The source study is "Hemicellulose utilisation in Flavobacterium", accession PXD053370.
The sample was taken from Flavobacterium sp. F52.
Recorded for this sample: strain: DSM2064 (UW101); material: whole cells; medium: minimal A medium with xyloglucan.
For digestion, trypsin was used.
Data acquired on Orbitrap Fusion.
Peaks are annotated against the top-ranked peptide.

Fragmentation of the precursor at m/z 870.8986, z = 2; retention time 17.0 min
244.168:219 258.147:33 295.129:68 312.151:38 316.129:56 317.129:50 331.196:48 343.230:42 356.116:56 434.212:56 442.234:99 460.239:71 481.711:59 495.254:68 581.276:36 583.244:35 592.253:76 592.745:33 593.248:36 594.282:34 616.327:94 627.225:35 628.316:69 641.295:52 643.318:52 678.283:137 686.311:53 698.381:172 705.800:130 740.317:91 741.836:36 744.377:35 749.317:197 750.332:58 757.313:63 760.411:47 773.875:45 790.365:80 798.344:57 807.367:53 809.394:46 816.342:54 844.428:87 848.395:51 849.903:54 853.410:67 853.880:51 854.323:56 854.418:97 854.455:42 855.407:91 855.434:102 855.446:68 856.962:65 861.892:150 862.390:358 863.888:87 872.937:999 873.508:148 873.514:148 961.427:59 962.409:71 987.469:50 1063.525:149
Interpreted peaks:
* 244.17 = y2
* 331.20 = y3
* 460.24 = y4
* 616.33 = y6
* 1063.53 = y9
* 434.21 = b3
* 678.28 = b5
* 962.41 = b7
* 481.71 = b7^2+
* 641.30 = b10^2+
* 705.80 = b11^2+
* 749.32 = b12^2+
* 442.23 = y4-H2O
* 583.24 = b9-NH3^2+
* 740.32 = b12-H2O^2+
* 861.89 = prec-H2O^2+
* 862.39 = prec-NH3^2+
Match: YNREDHFYGVESPK (prob. 0.99)
PTMs: none | Monoisotopic mass: 1739.7903 Da | Error: -4.4 ppm | Matched intensity: 34%